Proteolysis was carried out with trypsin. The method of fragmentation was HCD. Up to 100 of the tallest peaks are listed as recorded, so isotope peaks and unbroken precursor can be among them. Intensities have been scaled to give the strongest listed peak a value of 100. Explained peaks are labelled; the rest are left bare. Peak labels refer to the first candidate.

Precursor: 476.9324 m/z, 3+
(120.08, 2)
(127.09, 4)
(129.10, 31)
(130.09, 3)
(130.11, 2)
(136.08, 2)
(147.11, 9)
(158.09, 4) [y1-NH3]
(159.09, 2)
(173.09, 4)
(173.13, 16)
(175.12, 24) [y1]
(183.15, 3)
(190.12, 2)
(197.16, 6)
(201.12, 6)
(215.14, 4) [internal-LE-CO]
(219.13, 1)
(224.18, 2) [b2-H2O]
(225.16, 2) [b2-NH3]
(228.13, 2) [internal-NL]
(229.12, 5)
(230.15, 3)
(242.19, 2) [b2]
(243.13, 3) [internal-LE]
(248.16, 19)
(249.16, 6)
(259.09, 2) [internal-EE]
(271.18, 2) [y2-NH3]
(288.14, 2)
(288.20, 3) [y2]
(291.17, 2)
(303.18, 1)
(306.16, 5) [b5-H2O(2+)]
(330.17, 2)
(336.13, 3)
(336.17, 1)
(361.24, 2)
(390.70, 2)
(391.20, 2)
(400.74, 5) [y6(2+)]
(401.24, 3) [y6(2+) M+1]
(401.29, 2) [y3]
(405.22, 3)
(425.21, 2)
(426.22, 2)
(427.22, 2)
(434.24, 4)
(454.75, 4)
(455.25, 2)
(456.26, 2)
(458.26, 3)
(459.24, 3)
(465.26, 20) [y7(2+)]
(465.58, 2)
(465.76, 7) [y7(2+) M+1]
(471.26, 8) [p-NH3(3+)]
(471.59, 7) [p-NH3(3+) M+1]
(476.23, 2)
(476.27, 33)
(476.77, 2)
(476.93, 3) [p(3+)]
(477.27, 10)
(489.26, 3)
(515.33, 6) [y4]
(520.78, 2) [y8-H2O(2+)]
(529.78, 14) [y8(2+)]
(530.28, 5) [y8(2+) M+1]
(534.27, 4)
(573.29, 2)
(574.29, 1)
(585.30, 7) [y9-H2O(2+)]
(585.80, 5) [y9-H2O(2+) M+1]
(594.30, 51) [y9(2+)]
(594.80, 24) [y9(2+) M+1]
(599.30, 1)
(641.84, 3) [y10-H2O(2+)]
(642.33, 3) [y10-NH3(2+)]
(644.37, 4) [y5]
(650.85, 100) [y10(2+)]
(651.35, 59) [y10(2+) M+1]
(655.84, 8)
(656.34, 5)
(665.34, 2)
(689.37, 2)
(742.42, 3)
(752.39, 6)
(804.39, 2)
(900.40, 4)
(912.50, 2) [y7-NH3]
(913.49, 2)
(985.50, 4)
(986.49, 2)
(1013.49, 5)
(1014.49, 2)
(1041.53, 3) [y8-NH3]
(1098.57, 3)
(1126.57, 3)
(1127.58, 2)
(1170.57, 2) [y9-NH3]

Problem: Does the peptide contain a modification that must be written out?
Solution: Modifications to report: none.

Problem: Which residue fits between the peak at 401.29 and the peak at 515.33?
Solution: gap=114.04; residue=asparagine (N); residue mass=114.04

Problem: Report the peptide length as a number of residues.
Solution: It has 11 residues.

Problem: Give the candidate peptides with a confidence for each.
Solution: KLEEERENLLR
ID confidence: near certain, 99%

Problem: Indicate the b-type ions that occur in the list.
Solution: b2.

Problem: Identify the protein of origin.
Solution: Guanylate-binding protein 4 (GBP4, Q96PP9), residues 548 to 558.

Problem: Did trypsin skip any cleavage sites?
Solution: 2 altogether: after K1 and R6.